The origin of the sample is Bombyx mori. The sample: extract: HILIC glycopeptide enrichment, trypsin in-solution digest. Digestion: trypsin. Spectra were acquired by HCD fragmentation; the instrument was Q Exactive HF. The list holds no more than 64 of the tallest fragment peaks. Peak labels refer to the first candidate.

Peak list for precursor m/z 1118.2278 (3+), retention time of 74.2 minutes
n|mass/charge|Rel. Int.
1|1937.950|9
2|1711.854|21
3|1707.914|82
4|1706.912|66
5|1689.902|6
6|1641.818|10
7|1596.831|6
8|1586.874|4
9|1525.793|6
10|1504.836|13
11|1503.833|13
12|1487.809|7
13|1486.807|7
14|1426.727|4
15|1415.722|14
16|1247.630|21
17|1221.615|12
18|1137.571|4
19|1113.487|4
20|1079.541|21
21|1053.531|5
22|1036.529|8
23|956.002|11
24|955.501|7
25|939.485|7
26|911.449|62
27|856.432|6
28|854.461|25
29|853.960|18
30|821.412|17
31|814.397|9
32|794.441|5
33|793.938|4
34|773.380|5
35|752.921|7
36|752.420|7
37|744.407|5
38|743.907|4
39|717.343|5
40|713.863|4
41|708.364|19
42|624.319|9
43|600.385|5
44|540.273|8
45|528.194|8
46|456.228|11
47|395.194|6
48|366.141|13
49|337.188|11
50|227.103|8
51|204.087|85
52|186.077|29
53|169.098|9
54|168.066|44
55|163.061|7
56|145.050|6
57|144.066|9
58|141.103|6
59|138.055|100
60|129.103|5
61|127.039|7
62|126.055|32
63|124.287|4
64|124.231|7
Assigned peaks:
911.449	y8
1079.541	y10
1247.630	y12
1711.854	b19
708.364	y14++
821.412	y16++
1415.722	y14
1221.615	b27++
337.188	PAPA internal
456.228	y8++
1641.818	y16
814.397	y7
624.319	y12++
1937.950	b21
540.273	y10++
856.432	b19++
1596.831	b18
1525.793	b17
395.194	PEPA internal
773.380	b10
717.343	y6
1053.531	b23++
129.103	y1-H2O
1137.571	b25++
1426.727	b16
713.863	b16++
Leading candidate: AASTAAASAAPAKEEVVADPEPAPAPAPPPQESEK
Probability correct: 90%
Modifications: none
Precursor error: +4.3 ppm
Matched intensity: 31%
Backbone bonds with an ion: 11 of 34
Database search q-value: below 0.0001
Neutral mass: 3351.662 Da
Residues the ladder does not order: A1-A10, P11-V16, P20-E21, P22-A23, P24-A25, P26-A27, P30-K35